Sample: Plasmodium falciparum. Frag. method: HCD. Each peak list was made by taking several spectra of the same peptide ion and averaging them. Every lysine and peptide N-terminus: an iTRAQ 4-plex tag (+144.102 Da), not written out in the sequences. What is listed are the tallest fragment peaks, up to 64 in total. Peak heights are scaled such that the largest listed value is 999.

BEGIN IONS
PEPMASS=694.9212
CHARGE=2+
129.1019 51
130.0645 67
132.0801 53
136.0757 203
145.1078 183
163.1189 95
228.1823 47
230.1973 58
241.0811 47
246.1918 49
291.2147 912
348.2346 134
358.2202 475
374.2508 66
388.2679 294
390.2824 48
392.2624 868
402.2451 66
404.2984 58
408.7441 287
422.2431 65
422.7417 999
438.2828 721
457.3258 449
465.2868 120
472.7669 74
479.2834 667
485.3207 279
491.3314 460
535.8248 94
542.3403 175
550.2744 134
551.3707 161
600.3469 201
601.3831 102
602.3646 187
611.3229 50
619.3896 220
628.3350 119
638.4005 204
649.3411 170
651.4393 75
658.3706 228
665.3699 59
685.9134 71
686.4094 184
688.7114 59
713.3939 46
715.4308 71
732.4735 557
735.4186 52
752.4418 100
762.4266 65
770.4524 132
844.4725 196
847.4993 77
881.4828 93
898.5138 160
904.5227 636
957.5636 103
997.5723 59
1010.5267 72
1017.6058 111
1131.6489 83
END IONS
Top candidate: LNIGDLQVTK
Certainty: firm
Modifications: only the fixed ones; Formula: C56[13C]6H109N15[15N]2O18; Explained intensity: 48%; Backbone bonds with an ion: 9 of 9
Annotated peaks:
- tag ion, 145.1078
- a1, 230.1973
- y1, 291.2147
- y2-H2O, 374.2508
- y2, 392.2624
- a3, 457.3258
- b3, 485.3207
- y3, 491.3314
- b4, 542.3403
- y4-H2O, 601.3831
- y4-NH3, 602.3646
- y4, 619.3896
- precursor-H2O^2, 685.9134
- precursor-NH3^2, 686.4094
- y5, 732.4735
- b6-H2O, 752.4418
- b6, 770.4524
- y6, 847.4993
- b7-NH3, 881.4828
- b7, 898.5138
- y7, 904.5227
- b8, 997.5723
- y8, 1017.6058
- y9, 1131.6489